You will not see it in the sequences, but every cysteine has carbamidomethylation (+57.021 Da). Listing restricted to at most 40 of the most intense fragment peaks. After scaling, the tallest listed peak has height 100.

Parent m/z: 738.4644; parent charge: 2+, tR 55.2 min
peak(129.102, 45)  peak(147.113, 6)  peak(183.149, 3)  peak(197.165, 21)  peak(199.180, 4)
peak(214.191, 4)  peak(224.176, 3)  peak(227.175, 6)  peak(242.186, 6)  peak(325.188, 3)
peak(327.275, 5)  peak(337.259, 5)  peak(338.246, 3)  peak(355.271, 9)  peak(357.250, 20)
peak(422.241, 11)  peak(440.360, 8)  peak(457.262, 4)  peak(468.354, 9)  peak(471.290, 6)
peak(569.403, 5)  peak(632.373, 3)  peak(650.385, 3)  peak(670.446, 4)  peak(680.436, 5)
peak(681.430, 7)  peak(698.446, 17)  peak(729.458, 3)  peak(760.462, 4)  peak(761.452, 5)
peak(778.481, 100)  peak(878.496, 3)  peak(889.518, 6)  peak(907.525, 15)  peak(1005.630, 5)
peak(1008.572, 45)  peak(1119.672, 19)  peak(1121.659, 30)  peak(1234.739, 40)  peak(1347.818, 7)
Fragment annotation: 778.481: y7, 1008.572: y9, 129.102: y1-H2O, 1234.739: y11, 1121.659: y10, 357.250: y3, 1119.672: b10, 698.446: b6, 907.525: y8, 422.241: internal PPLN, 468.354: b4, 355.271: b3, 440.360: a4, 681.430: y6, 1347.818: y12, 889.518: y8-H2O, 227.175: internal IL, 147.113: y1, 471.290: y4, 242.186: b2, 327.275: a3, 337.259: b3-H2O, 680.436: b6-H2O, 1005.630: b9, 761.452: y7-NH3, 569.403: b5, 670.446: a6, 214.191: a2, 199.180: internal IL-CO, 457.262: internal LLTE, 224.176: b2-H2O, 338.246: b3-NH3, 632.373: internal PPLNPL, 325.188: internal PLN, 729.458: prec-H2O++
First choice: KILLTEPPLNPLK 99%
PTMs: none | Theoretical neutral mass: 1474.9123 Da | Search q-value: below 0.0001 | Organism: Sordaria macrospora | Order taken from the database: P8-L9, P11-L12

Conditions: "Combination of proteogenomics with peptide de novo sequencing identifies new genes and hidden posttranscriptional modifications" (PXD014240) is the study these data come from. The sample comes from Sordaria macrospora. Conditions of this sample: strain: R19027 (wild type); genotype: wild type; genome: PRJNA391581; material: mycelium; time: 7 days; medium: BMM liquid medium; method: trypsin digestion, pH 8. Peptides were produced with trypsin as the protease.